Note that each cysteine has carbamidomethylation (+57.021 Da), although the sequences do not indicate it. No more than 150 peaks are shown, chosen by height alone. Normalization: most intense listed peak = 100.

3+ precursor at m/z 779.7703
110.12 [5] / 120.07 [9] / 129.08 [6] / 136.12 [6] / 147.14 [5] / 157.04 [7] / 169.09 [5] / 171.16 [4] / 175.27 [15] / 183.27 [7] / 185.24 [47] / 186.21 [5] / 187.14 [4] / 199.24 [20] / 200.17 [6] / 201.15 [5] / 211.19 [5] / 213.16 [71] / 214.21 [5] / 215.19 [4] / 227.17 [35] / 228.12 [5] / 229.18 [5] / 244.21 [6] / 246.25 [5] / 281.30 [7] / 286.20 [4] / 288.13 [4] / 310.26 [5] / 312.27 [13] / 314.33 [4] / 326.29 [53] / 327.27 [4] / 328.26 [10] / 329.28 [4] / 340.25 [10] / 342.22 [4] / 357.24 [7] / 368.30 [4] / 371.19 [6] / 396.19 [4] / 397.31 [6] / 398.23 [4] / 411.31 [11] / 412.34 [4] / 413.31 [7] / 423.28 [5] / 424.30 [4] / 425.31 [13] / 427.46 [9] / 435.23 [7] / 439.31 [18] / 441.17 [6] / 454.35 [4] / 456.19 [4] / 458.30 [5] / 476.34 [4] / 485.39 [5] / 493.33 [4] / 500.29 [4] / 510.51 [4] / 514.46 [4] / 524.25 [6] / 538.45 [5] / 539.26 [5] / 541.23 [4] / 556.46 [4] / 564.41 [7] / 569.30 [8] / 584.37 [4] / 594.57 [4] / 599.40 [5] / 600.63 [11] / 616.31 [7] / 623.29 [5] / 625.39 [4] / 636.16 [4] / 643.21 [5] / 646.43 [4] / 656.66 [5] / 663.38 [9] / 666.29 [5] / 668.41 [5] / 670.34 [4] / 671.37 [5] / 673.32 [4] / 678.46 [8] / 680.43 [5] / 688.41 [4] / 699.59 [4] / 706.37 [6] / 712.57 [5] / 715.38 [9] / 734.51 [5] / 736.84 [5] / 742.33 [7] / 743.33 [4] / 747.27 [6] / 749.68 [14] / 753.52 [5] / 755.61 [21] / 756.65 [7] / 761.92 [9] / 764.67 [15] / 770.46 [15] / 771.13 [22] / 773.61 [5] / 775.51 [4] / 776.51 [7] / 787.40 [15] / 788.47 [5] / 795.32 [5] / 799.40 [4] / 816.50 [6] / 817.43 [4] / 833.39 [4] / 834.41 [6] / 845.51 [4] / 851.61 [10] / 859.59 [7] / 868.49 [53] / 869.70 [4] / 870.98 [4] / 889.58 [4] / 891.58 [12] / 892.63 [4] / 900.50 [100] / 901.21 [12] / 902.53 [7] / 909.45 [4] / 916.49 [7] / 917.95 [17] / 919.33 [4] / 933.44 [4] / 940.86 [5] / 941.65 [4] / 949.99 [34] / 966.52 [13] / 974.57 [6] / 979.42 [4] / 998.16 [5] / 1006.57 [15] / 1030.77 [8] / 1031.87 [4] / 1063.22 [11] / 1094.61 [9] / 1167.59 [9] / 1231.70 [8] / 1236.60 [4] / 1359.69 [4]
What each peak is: imm. H at 110.12, y1 at 175.27, a2 at 185.24, b2 at 213.16, y2 at 288.13, b3 at 326.29, y9+++ or a4 at 411.31, y3 at 435.23, b4 at 439.31, b5 at 538.45, y14+++ at 600.63, y9++ at 616.31, y5 at 663.38, y6 at 776.51, y12++ at 787.40, y14-H2O++ at 891.58, y14++ at 900.50, y15++ at 949.99, y7 at 966.52, y16++ at 1006.57, y17++ at 1063.22, y8 at 1094.61, y9 at 1231.70, y10 at 1359.69
Top candidate: VLIIVPETLQHQW(+3.99)LVEM(+15.99)LR (confidence 90%)
Precursor error: -1.5 ppm; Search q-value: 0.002; Order not shown by the fragments: V1-L2, P6-E7, T8-L9, V15-E16

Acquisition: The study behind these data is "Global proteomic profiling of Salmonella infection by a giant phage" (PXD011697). Conditions of this sample: organism: Salmonella enterica serovar Typhimurium; material: cells; medium: M9CA medium with glucose. The proteins had been digested by trypsin. Instrument | Orbitrap Fusion Lumos. The fragment scans are low resolution (about ±0.5 m/z).